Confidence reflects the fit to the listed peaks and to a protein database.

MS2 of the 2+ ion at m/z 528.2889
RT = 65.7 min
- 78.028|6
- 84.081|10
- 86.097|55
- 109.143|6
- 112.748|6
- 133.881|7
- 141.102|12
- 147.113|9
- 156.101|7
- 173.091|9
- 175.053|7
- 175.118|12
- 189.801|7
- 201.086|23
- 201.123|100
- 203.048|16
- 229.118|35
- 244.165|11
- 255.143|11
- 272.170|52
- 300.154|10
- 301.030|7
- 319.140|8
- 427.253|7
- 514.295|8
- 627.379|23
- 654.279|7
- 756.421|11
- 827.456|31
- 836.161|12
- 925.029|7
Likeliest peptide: DIAEILEPR 99%
Modifications: none
Formula: C46H78N12O16
Precursor error: -2.5 ppm
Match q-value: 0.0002
Taxon: Nitrospira moscoviensis
Order not fixed by the main ion series: D1-I2, L6-E7
Marked peaks: {"L/I immonium": 86.097, "int. AE-CO": 173.091, "y1": 175.118, "int. AE": 201.086, "a2": 201.123, "b2": 229.118, "y2-NH3": 255.143, "y2": 272.170, "b3": 300.154, "int. IAEI": 427.253, "y4": 514.295, "y5": 627.379, "y6": 756.421, "y7": 827.456}

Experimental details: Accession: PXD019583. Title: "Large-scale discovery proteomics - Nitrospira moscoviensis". Species of origin: Nitrospira moscoviensis. The digestion used trypsin. Note that the instrument was Q Exactive.